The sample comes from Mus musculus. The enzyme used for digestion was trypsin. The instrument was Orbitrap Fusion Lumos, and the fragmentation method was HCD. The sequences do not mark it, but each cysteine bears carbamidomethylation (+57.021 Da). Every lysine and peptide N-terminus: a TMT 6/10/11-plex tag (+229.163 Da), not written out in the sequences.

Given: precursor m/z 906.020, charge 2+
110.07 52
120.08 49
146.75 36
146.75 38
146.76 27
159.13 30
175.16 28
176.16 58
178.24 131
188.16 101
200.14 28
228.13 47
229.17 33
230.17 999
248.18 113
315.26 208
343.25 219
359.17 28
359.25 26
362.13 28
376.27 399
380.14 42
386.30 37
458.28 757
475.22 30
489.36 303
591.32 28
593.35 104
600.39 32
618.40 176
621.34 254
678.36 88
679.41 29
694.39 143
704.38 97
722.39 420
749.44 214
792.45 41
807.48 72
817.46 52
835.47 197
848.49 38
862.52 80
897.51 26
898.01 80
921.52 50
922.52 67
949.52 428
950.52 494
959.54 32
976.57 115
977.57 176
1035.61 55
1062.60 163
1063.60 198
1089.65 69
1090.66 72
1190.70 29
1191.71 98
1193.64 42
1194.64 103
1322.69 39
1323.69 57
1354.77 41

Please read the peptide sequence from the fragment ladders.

Precursor: m/z 906.020; charge: 2+; neutral mass: 1810.025 Da.

The y ions, taken from the C-terminus, build up from water plus a proton (19.018):
y1 376.27: +357.25 = K(+229.16)
y2 489.36: +113.09 = L/I
y3 618.40: +129.04 = E
y4 749.44: +131.04 = M
y5 862.52: +113.08 = L/I
y6 976.57: +114.05 = N
y7 1089.65: +113.08 = L/I
y8 1190.70: +101.05 = T
From the end of the y ladder to the whole peptide (MH+): 620.33 = a gap that this step does not resolve

b fragments, read from the N-terminus, starting with one proton (1.007):
b1 343.25: +342.24 = L/I with the terminal +229.16
b2 458.28: +115.03 = a gap consistent with D
b3 621.34: +163.06 = Y
b4 722.39: +101.05 = T
b5 835.47: +113.08 = L/I
b6 949.52: +114.05 = N
b7 1062.60: +113.08 = L/I
b8 1193.64: +131.04 = M
b9 1322.69: +129.05 = E
Last b ion to whole peptide (MH+, less water): 470.33 = maybe K(+229.16) + L/I; order not shown

What the steps support is L[115.03]YTLNLMELK; they leave the rest open. L stands for leucine or isoleucine, which have the same mass.

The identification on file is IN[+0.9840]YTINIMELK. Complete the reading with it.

- N[+0.9840]: calculated 115.027, observed 115.03
Calculated mass 1810.032 Da; observed 1810.025 Da.

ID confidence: almost certain
Ions assigned: 200.14 -> int IN-CO, 228.13 -> int IN, 230.17 -> tag ion, 315.26 -> a1, 343.25 -> b1, 359.17 -> int NIM, 359.25 -> y1-NH3, 362.13 -> int N[+0.9840]YT-H2O, 376.27 -> y1, 380.14 -> int N[+0.9840]YT, 458.28 -> b2, 489.36 -> y2, 593.35 -> a3, 600.39 -> y3-H2O, 618.40 -> y3, 621.34 -> b3, 694.39 -> a4, 704.38 -> b4-H2O, 722.39 -> b4, 749.44 -> y4, 807.48 -> a5, 817.46 -> b5-H2O, 835.47 -> b5, 862.52 -> y5, 897.51 -> precursor-NH3++, 921.52 -> a6, 949.52 -> b6, 950.52 -> b6 M+1, 959.54 -> y6-NH3, 976.57 -> y6, 1062.60 -> b7, 1063.60 -> b7 M+1, 1089.65 -> y7, 1090.66 -> y7 M+1, 1190.70 -> y8, 1193.64 -> b8, 1322.69 -> b9, 1323.69 -> b9 M+1